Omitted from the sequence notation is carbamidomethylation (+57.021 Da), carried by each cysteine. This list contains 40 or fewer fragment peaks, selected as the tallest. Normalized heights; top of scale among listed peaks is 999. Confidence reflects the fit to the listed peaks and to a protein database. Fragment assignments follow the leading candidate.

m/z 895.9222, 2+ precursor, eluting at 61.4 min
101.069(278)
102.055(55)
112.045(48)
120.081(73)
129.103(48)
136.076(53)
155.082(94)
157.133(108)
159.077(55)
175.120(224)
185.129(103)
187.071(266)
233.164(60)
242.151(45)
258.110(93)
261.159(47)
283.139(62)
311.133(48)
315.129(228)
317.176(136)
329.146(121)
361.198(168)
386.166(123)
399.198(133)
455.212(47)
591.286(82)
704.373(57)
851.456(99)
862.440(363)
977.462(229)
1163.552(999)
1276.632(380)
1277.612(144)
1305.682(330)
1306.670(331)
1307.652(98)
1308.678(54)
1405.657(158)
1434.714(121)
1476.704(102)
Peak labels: 175.120 (y1); 361.198 (y2); 591.286 (y4); 704.373 (y5); 862.440 (y7); 977.462 (y8); 1163.552 (y9); 1276.632 (y10); 1405.657 (y11); 1476.704 (y12); 187.071 (b2); 315.129 (b3); 386.166 (b4); 159.077 (a2); 157.133 (int. AI-28); 185.129 (int. AI); 258.110 (int. EQ); 311.133 (int. EQA-18); 329.146 (int. EQA); 101.069 (imm. Q); 102.055 (imm. E)
Potential peptides:
1) GEQAEIWDSAITEWR (99%)
Modifications: none
Molecular formula: C79H115N21O27
Theoretical neutral mass: 1789.8271 Da
Explained intensity: 68%
Cleavages seen: 11 of 14
Precursor neutral mass: 1789.830 Da
Stretches of unproven order: G1-E2, S9-A10, T12-E13

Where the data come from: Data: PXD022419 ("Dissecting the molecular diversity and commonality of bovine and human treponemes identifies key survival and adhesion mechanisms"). Sample conditions: organism: Treponema pedis; material: cell pellet. Enzymatic digestion was performed using trypsin. What were the spectra measured on? Q Exactive.